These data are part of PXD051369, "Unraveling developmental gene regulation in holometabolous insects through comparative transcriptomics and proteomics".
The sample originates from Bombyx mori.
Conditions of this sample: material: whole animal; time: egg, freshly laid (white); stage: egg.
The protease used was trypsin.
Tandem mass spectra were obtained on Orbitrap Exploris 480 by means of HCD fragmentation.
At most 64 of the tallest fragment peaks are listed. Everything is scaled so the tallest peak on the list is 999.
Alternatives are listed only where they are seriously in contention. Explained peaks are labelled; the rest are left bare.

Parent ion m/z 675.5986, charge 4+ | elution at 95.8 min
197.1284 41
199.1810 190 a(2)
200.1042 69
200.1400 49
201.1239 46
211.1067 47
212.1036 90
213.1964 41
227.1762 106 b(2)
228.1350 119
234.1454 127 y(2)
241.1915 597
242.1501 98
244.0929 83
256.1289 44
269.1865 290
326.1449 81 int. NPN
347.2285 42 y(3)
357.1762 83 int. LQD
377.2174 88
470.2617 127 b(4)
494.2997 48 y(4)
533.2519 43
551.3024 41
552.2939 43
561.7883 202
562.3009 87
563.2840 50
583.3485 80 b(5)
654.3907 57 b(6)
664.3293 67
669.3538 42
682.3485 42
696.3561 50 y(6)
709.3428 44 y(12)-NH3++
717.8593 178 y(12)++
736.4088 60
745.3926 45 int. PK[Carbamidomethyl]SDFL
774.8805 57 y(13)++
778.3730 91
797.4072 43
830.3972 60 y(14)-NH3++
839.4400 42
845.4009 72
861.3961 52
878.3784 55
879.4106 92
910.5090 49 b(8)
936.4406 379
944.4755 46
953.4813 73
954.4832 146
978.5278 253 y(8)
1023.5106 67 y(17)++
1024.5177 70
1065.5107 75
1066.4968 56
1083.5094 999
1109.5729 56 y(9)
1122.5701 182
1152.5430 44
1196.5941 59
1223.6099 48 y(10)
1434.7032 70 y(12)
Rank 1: ILQDIAQQLQNPNNMPK[Carbamidomethyl]SDFLSK
Certainty: moderate, 70%
Lower-ranked matches: nothing close
Neutral mass: 2698.365 Da